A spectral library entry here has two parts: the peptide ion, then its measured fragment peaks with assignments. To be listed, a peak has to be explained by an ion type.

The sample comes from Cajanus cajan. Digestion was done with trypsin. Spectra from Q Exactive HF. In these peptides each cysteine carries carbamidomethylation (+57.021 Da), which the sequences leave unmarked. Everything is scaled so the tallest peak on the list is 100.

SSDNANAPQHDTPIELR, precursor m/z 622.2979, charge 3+
MZ=1205.627|INT=91 <y10>,MZ=1108.582|INT=24 <y9>,MZ=1091.552|INT=5 <y9-NH3>,MZ=980.516|INT=95 <y8>,MZ=845.914|INT=12 <y15++>,MZ=843.458|INT=92 <y7>,MZ=788.397|INT=14 <y14++>,MZ=731.376|INT=26 <y13++>,
MZ=728.430|INT=100 <y6>,MZ=695.857|INT=13 <y12++>,MZ=687.346|INT=9 <y12-NH3++>,MZ=638.836|INT=33 <y11++>,MZ=627.383|INT=87 <y5>,MZ=603.318|INT=81 <y10++>,MZ=579.254|INT=11 <int. PQHDT>,MZ=545.785|INT=14 <y9-H2O++>,
MZ=490.762|INT=50 <y8++>,MZ=481.756|INT=8 <y8-H2O++>,MZ=478.205|INT=22 <int. PQHD>,MZ=475.178|INT=5 <b5>,MZ=417.246|INT=12 <y3>,MZ=387.115|INT=15 <b4-NH3>,MZ=354.141|INT=5 <int. HDT>,MZ=290.098|INT=12 <b3>,
MZ=288.203|INT=75 <y2>,MZ=272.088|INT=23 <b3-H2O>,MZ=253.093|INT=17 <int. HD>,MZ=230.078|INT=22 <int. DN>,MZ=226.119|INT=34 <int. PQ>,MZ=198.124|INT=8 <int. PQ-CO>,MZ=186.088|INT=22 <int. NA>,MZ=175.119|INT=40 <y1>,
MZ=175.071|INT=34 <b2>,MZ=158.093|INT=20 <y1-NH3>,MZ=157.061|INT=34 <b2-H2O>,MZ=147.077|INT=42 <a2>
Assignment confidence: 0.99

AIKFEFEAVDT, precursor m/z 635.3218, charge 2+
MZ=1085.519|INT=3 <y9>,MZ=1035.548|INT=3 <b9>,MZ=936.484|INT=28 <b8>,MZ=918.471|INT=6 <b8-H2O>,MZ=865.448|INT=17 <b7>,MZ=736.404|INT=12 <b6>,MZ=589.335|INT=17 <b5>,MZ=553.228|INT=9 <int. FEFE>,
MZ=552.282|INT=7 <int. KFEF>,MZ=477.198|INT=10 <int. EFEA>,MZ=460.291|INT=14 <b4>,MZ=442.281|INT=7 <b4-H2O>,MZ=424.187|INT=12 <int. FEF>,MZ=405.213|INT=7 <int. KFE>,MZ=387.204|INT=5 <int. KFE-H2O>,MZ=348.155|INT=18 <int. FEA>,
MZ=316.151|INT=10 <y3-H2O>,MZ=286.139|INT=3 <int. AVD>,MZ=277.118|INT=29 <int. FE>,MZ=259.108|INT=7 <int. FE-H2O>,MZ=249.124|INT=9 <int. FE-CO>,MZ=235.093|INT=47 <y2>,MZ=217.082|INT=100 <y2-H2O>,MZ=215.103|INT=18 <int. VD>,
MZ=201.087|INT=10 <int. EA>,MZ=187.108|INT=11 <int. VD-CO>,MZ=185.128|INT=10 <b2>,MZ=171.113|INT=9 <int. AV>,MZ=157.133|INT=29 <a2>,MZ=143.118|INT=15 <int. AV-CO>
Assignment confidence: 0.99

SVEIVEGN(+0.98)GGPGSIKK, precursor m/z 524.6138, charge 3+
MZ=1143.600|INT=9 <y12>,MZ=1044.531|INT=20 <y11>,MZ=1026.521|INT=7 <y11-H2O>,MZ=915.490|INT=34 <y10>,MZ=897.482|INT=4 <y10-H2O>,MZ=858.469|INT=10 <y9>,MZ=743.441|INT=24 <y8>,MZ=686.420|INT=6 <y7>,
MZ=684.360|INT=2 <y14-H2O++>,MZ=629.399|INT=10 <y6>,MZ=572.303|INT=5 <y12++>,MZ=532.344|INT=4 <y5>,MZ=522.769|INT=4 <y11++>,MZ=513.764|INT=8 <y11-H2O++>,MZ=483.292|INT=3 <int. PGSIK>,MZ=475.324|INT=3 <y4>,
MZ=458.248|INT=7 <y10++>,MZ=429.738|INT=4 <y9++>,MZ=429.235|INT=2 <b4>,MZ=401.166|INT=3 <int. VEGN(+0.98)>,MZ=388.292|INT=3 <y3>,MZ=372.224|INT=10 <y8++>,MZ=342.202|INT=3 <int. VEI>,MZ=324.191|INT=4 <int. VEI-H2O>,
MZ=316.150|INT=12 <b3>,MZ=315.203|INT=3 <y6++>,MZ=275.207|INT=5 <y2>,MZ=243.134|INT=17 <int. EI>,MZ=242.113|INT=2 <int. PGS>,MZ=229.118|INT=13 <int. VE>,MZ=225.123|INT=3 <int. EI-H2O>,MZ=215.139|INT=32 <int. EI-CO>,
MZ=213.160|INT=4 <int. IV>,MZ=201.123|INT=13 <int. SI>,MZ=187.108|INT=30 <b2>,MZ=185.165|INT=8 <int. IV-CO>,MZ=159.113|INT=100 <a2>,MZ=147.113|INT=11 <y1>,MZ=130.086|INT=6 <y1-NH3>
Assignment confidence: 0.99